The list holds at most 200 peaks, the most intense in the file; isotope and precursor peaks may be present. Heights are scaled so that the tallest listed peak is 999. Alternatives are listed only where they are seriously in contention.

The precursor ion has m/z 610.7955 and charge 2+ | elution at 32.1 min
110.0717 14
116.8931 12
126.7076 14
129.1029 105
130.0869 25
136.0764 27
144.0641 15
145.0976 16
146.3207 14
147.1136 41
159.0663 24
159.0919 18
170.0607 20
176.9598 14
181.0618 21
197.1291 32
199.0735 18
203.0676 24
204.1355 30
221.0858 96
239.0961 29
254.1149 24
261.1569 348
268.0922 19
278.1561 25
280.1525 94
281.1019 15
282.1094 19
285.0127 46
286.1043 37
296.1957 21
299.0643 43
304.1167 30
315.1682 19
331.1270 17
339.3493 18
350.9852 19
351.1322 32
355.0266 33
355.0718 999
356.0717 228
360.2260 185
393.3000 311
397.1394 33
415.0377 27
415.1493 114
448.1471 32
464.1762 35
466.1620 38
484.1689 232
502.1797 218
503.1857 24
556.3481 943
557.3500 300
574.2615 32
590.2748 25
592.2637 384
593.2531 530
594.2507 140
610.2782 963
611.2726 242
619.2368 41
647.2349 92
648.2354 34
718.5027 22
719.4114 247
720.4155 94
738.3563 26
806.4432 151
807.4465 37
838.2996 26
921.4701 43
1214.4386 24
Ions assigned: y1-H2O at 129.1029, y1-NH3 at 130.0869, immonium Y at 136.0764, y1 at 147.1136, b2-H2O at 181.0618, PV internal at 197.1291, b2 at 199.0735, DS internal at 203.0676, y2 at 204.1355, y3 at 261.1569, b3-H2O at 282.1094, STD-H2O internal at 286.1043, PVV internal at 296.1957, STD internal at 304.1167, y4 at 360.2260, b4-H2O at 397.1394, b4 at 415.1493, b5-H2O at 484.1689, b5 at 502.1797, b5 isotope at 503.1857, y6 at 556.3481, y6 isotope at 557.3500, b6-H2O at 647.2349, b6-H2O isotope at 648.2354, y7 at 719.4114, y7 isotope at 720.4155, y8 at 806.4432, y8 isotope at 807.4465, y9 at 921.4701
Call: [Gln->pyro-Glu]-QSTDSYPVVGGK (0.99)
Mass error: +3.6 ppm
Bond coverage: 9 of 11
Taxon: Homo sapiens
Precursor neutral mass: 1219.576 Da
Order not shown by the fragments: Q1-S2, P7-V8

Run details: The sample comes from Homo sapiens. Cleavage enzyme: trypsin. Fragmentation used: HCD.